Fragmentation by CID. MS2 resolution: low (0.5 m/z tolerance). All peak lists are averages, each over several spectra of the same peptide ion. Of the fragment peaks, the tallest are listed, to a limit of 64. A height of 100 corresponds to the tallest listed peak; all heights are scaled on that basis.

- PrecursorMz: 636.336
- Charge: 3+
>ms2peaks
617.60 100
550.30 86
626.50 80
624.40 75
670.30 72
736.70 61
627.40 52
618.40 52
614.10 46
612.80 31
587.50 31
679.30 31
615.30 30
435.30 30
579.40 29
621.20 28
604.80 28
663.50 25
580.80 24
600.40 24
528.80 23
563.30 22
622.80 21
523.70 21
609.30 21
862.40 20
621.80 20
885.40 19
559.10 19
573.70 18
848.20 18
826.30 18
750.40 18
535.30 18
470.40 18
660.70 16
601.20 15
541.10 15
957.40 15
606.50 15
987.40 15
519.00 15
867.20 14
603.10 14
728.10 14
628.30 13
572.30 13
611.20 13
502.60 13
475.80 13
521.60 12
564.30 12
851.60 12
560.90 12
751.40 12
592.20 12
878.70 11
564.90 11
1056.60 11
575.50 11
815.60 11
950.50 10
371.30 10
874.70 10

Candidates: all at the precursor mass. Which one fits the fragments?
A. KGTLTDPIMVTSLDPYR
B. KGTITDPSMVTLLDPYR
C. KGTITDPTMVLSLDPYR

Pick A, KGTLTDPIMVTSLDPYR. In terms of matched b and y ions, the counts are 17 for A, 7 for B and 9 for C.

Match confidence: 0.99
Fragment ions: 435.30 [y3 +PYR], 550.30 [y4 +D], 663.50 [y5 +L], 750.40 [y6 +S], 851.60 [y7 +T], 950.50 [y8 +V], 475.80 [y8++], 1056.60 [b10], 528.80 [b10++], 579.40 [b11++ +T], 622.80 [b12++ +S], 679.30 [b13++ +L], 736.70 [b14++ +D], 867.20 [b16++ +PY], 614.10 [b12-H2O++]